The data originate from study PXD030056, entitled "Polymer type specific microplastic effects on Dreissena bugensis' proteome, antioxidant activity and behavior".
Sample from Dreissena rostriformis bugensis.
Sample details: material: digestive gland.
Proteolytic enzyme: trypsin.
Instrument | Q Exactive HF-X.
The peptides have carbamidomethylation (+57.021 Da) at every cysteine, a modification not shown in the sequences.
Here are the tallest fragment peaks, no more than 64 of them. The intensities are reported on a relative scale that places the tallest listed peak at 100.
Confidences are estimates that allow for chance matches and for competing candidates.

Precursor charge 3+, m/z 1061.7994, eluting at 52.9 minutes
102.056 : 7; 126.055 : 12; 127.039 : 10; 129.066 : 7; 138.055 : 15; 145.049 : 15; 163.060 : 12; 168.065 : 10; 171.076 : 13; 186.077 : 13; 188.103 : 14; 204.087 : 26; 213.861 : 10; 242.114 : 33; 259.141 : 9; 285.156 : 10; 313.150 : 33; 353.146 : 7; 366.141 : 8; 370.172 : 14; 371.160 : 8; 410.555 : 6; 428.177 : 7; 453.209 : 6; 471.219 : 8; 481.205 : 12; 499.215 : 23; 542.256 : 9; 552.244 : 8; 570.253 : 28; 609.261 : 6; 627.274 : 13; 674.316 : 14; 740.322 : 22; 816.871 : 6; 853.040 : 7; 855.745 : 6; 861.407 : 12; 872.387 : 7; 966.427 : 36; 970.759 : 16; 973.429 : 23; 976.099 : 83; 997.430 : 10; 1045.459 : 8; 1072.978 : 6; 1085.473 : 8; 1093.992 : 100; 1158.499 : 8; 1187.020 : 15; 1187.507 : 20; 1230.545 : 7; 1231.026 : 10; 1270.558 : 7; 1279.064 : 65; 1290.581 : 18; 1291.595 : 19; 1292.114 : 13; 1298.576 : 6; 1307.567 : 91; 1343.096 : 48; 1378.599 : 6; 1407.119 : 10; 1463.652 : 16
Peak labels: [(674.316, "y7"), (973.429, "y10"), (1290.581, "y13"), (816.871, "y16 2+"), (966.427, "y19 2+"), (1045.459, "y21 2+"), (1093.992, "y22 2+"), (1158.499, "y23 2+"), (1187.020, "y24 2+"), (1230.545, "y25 2+"), (1279.064, "y26 2+"), (1307.567, "y27 2+"), (1343.096, "y28 2+"), (1378.599, "y29 2+"), (1407.119, "y30 2+"), (1463.652, "y31 2+"), (976.099, "y31 3+"), (129.066, "b2"), (371.160, "b4"), (428.177, "b5"), (499.215, "b6"), (570.253, "b7"), (627.274, "b8"), (997.430, "b12"), (872.387, "y17-H2O 2+"), (1085.473, "y22-NH3 2+"), (1270.558, "y26-NH3 2+"), (1298.576, "y27-H2O 2+"), (353.146, "b4-H2O"), (481.205, "b6-H2O"), (552.244, "b7-H2O"), (609.261, "b8-H2O"), (471.219, "a6"), (542.256, "a7"), (171.076, "int(P(+15.99)G)"), (242.114, "int(P(+15.99)GA)"), (313.150, "int(P(+15.99)GAA)"), (370.172, "int(P(+15.99)GAAG)"), (102.056, "imm(E)"), (1291.595, "y13 isotope")]
Proposed sequence: AGEP(+15.99)GAAGPSGEPGTP(+15.99)GERGEP(+15.99)GFP(+15.99)GEGGSP(+15.99)GQR
Confidence: 75%
Next best: none found
Precursor neutral mass: 3182.376 Da